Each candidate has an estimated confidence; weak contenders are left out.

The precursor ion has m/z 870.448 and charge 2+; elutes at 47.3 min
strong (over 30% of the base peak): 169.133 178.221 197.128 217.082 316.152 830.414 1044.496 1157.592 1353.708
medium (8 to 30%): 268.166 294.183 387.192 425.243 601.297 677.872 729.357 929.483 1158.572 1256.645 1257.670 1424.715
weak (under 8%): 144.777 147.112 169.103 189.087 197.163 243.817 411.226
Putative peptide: TDVAPVIDVTQSGYFK (high)
Modified residues: none
Formula: C79H122N18O26
Calculated mass: 1738.8778 Da
Explained intensity: 82%
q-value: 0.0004
Measured neutral mass: 1738.881 Da
Order not shown by the fragments: T1-D2, S12-Y14
Peak labels: 147.112 [y1], 294.183 [y2], 601.297 [y5], 729.357 [y6], 830.414 [y7], 929.483 [y8], 1044.496 [y9], 1157.592 [y10], 1256.645 [y11], 1353.708 [y12], 1424.715 [y13], 217.082 [b2], 316.152 [b3], 387.192 [b4], 189.087 [a2], 169.133 [internal PV-CO], 197.128 [internal PV], 268.166 [internal VAP], 425.243 [internal PVID]

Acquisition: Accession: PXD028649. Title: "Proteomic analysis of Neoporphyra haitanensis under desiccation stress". The specimen is from Pyropia haitanensis. Recorded for this sample: material: thalli; treatment: hydrated (control). The protease used was trypsin. These are HCD spectra acquired on Orbitrap Fusion Lumos.